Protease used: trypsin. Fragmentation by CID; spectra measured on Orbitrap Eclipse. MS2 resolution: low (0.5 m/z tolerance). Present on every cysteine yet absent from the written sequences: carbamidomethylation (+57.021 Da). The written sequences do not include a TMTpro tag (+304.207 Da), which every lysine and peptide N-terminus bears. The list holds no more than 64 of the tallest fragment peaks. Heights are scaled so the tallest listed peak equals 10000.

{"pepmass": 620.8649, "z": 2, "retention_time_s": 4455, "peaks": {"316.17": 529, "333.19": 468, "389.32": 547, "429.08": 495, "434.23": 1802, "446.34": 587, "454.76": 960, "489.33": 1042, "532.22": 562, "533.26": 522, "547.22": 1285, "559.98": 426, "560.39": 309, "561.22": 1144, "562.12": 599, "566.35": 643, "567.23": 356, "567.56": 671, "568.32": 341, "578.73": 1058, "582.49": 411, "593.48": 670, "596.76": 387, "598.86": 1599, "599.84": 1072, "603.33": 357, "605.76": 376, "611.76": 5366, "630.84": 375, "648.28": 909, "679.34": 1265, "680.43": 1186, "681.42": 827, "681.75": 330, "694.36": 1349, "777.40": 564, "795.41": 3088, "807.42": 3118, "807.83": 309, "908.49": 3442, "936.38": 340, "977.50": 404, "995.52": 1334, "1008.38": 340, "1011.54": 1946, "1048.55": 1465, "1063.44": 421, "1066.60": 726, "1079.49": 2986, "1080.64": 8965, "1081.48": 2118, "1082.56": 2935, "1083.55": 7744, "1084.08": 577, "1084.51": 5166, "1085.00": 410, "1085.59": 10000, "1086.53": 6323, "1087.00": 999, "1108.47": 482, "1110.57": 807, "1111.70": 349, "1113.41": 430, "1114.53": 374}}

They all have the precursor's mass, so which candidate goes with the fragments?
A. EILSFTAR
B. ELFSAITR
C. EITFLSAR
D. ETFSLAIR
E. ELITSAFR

EITFLSAR, candidate C.

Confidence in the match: almost certain, 99%
Labelled peaks: 611.76 is p-H2O++; 908.49 is b5; 807.42 is y7; 795.41 is b4; 434.23 is b1; 1048.55 is b7-H2O; 694.36 is y6; 995.52 is b6; 547.22 is b2; 648.28 is b3; 1066.60 is b7; 446.34 is y4; 777.40 is b4-H2O; 316.17 is y3-NH3; 333.19 is y3; 977.50 is b6-H2O